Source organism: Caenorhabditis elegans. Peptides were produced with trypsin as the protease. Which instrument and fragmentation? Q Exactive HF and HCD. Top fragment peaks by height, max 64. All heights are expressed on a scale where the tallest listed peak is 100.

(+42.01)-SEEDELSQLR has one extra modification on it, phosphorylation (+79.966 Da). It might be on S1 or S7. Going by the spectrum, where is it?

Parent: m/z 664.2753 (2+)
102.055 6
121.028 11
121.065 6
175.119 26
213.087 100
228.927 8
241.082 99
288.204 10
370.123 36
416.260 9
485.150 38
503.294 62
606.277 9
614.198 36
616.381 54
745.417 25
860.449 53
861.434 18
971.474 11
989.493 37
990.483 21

(+42.01)-S(+79.97)EEDELSQLR, modified at S1. Looking at y4 at 503.294, y5 at 616.381 and y7 at 860.449, the match is with S1, not with S7.

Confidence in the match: very strong
Ions assigned: y1 at 175.12; y2 at 288.20; y3 at 416.26; y4 at 503.29; y5 at 616.38; y6 at 745.42; y7 at 860.45; y8 at 989.49; y8-18 at 971.47; b2-98 at 241.08; b3-98 at 370.12; b4-98 at 485.15; b5-98 at 614.20; imm E at 102.06